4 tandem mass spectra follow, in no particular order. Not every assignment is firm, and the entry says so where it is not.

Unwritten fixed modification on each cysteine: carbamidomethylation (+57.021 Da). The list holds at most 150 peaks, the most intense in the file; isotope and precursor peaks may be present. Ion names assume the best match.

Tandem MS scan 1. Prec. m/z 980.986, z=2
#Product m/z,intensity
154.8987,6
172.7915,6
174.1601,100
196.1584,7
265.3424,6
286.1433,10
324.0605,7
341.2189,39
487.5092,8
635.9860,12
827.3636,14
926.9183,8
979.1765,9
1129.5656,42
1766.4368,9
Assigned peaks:
286.1433 → b3
341.2189 → y3
1129.5656 → y9
Proposed sequence: AVDATSSSIPEFQWTPPK, probability 60%

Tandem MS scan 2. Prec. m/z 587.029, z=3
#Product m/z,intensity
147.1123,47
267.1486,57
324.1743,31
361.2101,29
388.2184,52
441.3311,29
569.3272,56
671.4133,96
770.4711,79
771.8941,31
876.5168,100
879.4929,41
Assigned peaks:
147.1123 → y1
388.2184 → y4
569.3272 → b5
671.4133 → y7
770.4711 → y8
876.5168 → b8
Proposed sequence: KPIETPPIIVAIVGPSK, probability 90%
Cleavages seen: 6 of 16 | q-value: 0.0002

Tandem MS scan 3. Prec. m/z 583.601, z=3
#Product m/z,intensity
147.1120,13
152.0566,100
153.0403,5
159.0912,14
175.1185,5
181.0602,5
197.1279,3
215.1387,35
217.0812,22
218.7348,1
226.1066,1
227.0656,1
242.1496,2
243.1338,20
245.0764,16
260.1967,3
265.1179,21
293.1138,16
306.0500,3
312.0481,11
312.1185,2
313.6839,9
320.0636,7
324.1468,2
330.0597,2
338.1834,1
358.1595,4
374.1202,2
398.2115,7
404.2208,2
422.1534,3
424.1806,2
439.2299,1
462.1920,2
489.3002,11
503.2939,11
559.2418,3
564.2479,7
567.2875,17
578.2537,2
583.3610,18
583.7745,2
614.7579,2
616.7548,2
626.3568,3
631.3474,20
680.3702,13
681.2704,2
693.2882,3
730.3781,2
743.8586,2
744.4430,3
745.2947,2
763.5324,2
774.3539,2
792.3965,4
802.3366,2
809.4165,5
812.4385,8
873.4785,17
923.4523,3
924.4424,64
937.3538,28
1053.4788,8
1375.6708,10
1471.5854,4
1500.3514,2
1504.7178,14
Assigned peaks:
147.1120 → y1
159.0912 → imm. W
217.0812 → a2
227.0656 → b2-H2O
245.0764 → b2
260.1967 → y2
313.6839 → y5^2+
374.1202 → b3
398.2115 → y6-NH3^2+
422.1534 → internal EEY
489.3002 → y4
578.2537 → internal EEYR
626.3568 → y5
681.2704 → b10^2+
693.2882 → b5
743.8586 → y11-H2O^2+
745.2947 → b11^2+
812.4385 → y6
937.3538 → b7
1375.6708 → y10
1471.5854 → b11-H2O
1504.7178 → y11
Proposed sequence: DEEYREDWHTQLK, probability 99%
Cleavages seen: 9 of 12 | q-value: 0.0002

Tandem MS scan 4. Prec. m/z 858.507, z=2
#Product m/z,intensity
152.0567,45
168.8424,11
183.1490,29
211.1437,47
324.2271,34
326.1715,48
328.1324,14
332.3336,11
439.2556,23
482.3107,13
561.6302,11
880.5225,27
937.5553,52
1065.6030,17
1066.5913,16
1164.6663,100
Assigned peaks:
183.1490 → internal LP-CO
211.1437 → internal LP
324.2271 → internal LPL
326.1715 → b3
439.2556 → b4
482.3107 → y4
880.5225 → y8
937.5553 → y9
1065.6030 → y10
1164.6663 → y11
Proposed sequence: DLPLIVQGPSLTPPIR, probability 90%
Cleavages seen: 7 of 15 | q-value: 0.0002

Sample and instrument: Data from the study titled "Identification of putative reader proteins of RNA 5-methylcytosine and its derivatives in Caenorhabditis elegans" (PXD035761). The sample was obtained from Caenorhabditis elegans. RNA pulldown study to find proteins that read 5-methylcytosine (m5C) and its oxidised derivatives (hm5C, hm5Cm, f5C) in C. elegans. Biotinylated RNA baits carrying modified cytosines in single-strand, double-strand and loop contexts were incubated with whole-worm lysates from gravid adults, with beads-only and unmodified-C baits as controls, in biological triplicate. The protein sample was treated with trypsin for digestion. Mass spectrometer used: Q Exactive. Note that fragments of known charge are reported as if singly charged.